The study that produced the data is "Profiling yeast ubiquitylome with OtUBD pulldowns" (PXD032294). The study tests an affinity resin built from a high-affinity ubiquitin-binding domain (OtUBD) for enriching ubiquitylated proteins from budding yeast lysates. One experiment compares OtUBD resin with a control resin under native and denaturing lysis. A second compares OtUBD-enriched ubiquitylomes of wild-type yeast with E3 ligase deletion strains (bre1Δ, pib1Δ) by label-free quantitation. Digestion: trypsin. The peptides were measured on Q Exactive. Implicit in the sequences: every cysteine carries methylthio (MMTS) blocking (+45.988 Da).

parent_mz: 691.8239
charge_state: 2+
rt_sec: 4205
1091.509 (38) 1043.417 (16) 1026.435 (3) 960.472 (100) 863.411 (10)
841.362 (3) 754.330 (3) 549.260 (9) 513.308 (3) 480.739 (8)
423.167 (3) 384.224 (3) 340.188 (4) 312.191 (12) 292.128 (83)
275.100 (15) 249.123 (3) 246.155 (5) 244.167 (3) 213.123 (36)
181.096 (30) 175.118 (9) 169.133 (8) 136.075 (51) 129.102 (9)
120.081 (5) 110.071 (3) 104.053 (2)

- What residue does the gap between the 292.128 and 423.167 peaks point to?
  The match is methionine (M): gap 131.039, residue mass 131.040.

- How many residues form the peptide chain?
  Length: 12 residues.

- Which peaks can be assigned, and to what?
  y1 at 175.118, y2 at 246.155, y5 at 549.260, y8 at 863.411, y9 at 960.472, y9^2 at 480.739, y10 at 1091.509, b2 at 292.128, b3 at 423.167, b2-17 at 275.100, Imm-M at 104.053, Imm-Y at 136.075

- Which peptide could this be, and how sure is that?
  #1 YQMPSNLSSEAR, probability 0.99

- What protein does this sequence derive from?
  Probable serine/threonine-protein kinase HSL1 (HSL1, P34244), residues 332 to 343.

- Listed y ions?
  y1, y2, y5, y8, y9 and y10.